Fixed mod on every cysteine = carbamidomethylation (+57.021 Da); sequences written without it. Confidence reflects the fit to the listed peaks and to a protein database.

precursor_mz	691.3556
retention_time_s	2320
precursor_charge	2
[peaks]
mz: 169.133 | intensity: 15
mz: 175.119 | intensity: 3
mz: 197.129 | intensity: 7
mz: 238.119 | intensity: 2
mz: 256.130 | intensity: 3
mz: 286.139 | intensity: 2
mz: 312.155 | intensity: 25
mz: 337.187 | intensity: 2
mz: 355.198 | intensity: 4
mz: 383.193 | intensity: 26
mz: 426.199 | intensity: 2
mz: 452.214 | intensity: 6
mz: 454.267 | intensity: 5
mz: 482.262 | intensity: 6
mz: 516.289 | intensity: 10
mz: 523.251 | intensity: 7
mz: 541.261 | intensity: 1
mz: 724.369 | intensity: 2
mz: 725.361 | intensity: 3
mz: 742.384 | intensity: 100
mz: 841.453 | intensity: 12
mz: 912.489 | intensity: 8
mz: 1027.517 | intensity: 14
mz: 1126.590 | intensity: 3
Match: SAPVDAVPEAQAAR
Conf.: firm
Explained intensity: 98% | Backbone bonds with an ion: 7 of 13 | Measured neutral mass: 1380.697 Da | Order not shown by the fragments: S1-P3, P8-E9, A10-A13
Labelled peaks: 175.12 (y1) | 516.29 (y5) | 742.38 (y7) | 841.45 (y8) | 912.49 (y9) | 1027.52 (y10) | 1126.59 (y11) | 256.13 (b3) | 355.20 (b4) | 541.26 (b6) | 724.37 (y7-H2O) | 725.36 (y7-NH3) | 238.12 (b3-H2O) | 337.19 (b4-H2O) | 452.21 (b5-H2O) | 523.25 (b6-H2O) | 169.13 (int(PV-CO)) | 197.13 (int(PV)) | 286.14 (int(VDA)) | 312.16 (int(PVD)) | 383.19 (int(APVD)) | 426.20 (int(PEAQ)) | 482.26 (int(PVDAV))

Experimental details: The sample under study is from Homo sapiens. The data were collected using HCD fragmentation.